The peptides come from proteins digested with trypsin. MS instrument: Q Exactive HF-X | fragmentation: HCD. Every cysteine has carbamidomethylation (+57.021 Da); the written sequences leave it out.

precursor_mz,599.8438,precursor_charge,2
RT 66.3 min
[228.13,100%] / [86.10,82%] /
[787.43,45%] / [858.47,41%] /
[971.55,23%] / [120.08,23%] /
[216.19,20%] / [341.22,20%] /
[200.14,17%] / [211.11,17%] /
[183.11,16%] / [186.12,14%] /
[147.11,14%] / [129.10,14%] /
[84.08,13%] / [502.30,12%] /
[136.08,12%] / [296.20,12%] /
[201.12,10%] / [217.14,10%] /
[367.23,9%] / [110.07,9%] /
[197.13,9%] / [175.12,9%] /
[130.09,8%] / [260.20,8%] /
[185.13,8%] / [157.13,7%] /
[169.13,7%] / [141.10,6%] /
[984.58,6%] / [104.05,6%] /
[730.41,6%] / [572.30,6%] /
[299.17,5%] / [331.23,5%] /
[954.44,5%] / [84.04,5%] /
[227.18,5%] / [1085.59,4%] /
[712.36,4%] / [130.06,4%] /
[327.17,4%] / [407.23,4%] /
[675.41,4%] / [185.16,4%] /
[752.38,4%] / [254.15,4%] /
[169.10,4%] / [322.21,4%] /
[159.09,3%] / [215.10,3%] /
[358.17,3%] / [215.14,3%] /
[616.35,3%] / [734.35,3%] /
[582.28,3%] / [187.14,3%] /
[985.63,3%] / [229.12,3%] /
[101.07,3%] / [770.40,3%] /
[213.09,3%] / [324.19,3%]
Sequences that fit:
  LNLAGEVGNALK (confident)
Chemical formula: C52H91N15O17; Explained intensity: 63%; Order not shown by the fragments: E6-V7, G8-N9
Annotation:
84.04  immonium E-18
84.08  immonium K-17
86.10  immonium L/I
129.10  y1-18
130.09  y1-17
147.11  y1
157.13  internal LA-28
185.13  internal LA
200.14  a2
211.11  b2-17
228.13  b2
260.20  y2
299.17  internal NLA
324.19  b3-17
331.23  y3
341.22  b3
502.30  y5
730.41  y7
770.40  y8-17
787.43  y8
858.47  y9
971.55  y10
1085.59  y11